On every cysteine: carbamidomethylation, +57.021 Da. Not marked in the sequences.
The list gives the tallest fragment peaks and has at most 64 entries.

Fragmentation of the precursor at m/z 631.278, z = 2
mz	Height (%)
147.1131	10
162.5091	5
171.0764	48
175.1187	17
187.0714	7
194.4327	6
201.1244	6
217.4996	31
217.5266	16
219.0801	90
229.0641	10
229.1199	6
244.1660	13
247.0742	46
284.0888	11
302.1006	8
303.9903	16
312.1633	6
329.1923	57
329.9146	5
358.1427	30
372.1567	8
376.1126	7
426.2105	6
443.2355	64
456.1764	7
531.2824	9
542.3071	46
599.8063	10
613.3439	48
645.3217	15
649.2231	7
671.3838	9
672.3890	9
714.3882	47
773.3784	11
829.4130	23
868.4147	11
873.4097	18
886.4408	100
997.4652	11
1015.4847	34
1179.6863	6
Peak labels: 175.1187 (y1) | 329.1923 (y3) | 443.2355 (y4) | 542.3071 (y5) | 613.3439 (y6) | 714.3882 (y7) | 829.4130 (y8) | 886.4408 (y9) | 1015.4847 (y10) | 247.0742 (b2) | 376.1126 (b3) | 649.2231 (b6) | 312.1633 (y3-NH3) | 426.2105 (y4-NH3) | 868.4147 (y9-H2O) | 997.4652 (y10-H2O) | 229.0641 (b2-H2O) | 219.0801 (a2) | 187.0714 (int. EG) | 284.0888 (int. EGD-H2O) | 302.1006 (int. EGD)
Putative peptide: DMEGDTAVNPGR (prob. 99%)
PTMs: none; Molecular formula: C49H80N16O21S; Calculated monoisotopic mass: 1260.5405 Da; Bonds covered: 9 of 11; Measured neutral mass: 1260.541 Da

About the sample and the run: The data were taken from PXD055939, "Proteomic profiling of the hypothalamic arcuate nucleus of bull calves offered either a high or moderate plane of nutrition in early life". Species: Bos taurus. Sample details: material: hypothalamic arcuate nucleus. Digest: trypsin. MS instrument: Q Exactive HF | fragmentation: HCD.